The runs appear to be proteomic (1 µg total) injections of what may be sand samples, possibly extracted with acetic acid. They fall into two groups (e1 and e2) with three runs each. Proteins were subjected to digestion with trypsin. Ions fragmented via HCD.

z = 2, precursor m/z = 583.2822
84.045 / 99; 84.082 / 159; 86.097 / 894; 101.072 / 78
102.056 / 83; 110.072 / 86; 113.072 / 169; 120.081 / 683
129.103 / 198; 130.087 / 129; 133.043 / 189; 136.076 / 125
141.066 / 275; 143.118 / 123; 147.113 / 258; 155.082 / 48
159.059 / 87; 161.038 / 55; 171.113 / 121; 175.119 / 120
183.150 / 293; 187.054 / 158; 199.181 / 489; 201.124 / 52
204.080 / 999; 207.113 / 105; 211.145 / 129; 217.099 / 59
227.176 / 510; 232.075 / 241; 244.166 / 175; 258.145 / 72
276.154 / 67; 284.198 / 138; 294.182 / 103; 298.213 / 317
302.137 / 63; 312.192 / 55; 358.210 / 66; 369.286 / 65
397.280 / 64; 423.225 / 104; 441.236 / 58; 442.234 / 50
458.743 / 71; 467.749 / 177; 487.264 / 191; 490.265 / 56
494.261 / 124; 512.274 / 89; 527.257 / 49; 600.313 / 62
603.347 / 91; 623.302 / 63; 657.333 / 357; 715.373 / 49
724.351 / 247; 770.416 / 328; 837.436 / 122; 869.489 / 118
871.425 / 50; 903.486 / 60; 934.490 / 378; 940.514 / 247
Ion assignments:
147.113: y1 +K
276.154: y2 +E
423.225: y3 +F
494.261: y4 +A
623.302: y5 +E
724.351: y6 +T
837.436: y7 +L
934.490: y8 +P
467.749: y8 2+
232.075: b2 +C[Carbamidomethyl]A
129.103: y1-H2O
130.087: y1-NH3
258.145: y2-H2O
458.743: y8-H2O 2+
133.043: a1
204.080: a2
183.150: int. PL-CO
211.145: int. PL
294.182: int. PLT-H2O
302.137: int. TEA
312.192: int. PLT
441.236: int. PLTE
512.274: int. PLTEA
84.045: imm(E-H2O)
84.082: imm(K-NH3)
86.097: imm(L/I)
102.056: imm(E)
120.081: imm(F)
Best hit: C[Carbamidomethyl]APLTEAFEK (secure, 99%)
Precursor error: +1.1 ppm
Intensity explained: 54%
Bonds covered: 8 of 9
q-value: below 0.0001
Precursor neutral mass: 1164.550 Da
Residues the ladder does not order: C1-A2